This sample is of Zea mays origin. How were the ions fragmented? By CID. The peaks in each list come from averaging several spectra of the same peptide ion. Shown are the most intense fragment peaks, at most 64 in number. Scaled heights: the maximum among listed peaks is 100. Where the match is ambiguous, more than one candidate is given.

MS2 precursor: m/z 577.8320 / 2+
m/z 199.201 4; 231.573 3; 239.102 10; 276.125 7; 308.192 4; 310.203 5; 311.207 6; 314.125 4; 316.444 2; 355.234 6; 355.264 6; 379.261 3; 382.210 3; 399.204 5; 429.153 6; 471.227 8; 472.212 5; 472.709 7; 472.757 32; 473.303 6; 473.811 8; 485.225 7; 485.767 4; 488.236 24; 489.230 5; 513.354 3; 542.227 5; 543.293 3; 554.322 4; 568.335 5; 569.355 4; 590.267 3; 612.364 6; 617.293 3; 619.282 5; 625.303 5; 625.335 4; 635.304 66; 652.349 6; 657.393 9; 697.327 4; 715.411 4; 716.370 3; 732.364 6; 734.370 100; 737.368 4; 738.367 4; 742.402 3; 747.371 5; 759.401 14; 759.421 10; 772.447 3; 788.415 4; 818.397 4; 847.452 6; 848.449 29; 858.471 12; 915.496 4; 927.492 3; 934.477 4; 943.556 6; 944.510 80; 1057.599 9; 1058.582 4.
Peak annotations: y6 (734.370); y8 (944.510); y5 (635.304); y8^2 (472.757); y4 (488.236); y9 (1057.599); y7 (847.452); PLV internal (310.203); PLVFP internal (554.322); PES internal (314.125); b3 (308.192); y5-H2O (617.293); y6-H2O (716.370)
Candidate: PLPLVFPESR (0.99)
Formula: C55H87N13O14
Theoretical neutral mass: 1153.6495 Da
Matched intensity: 53%
Bond coverage: 6 of 9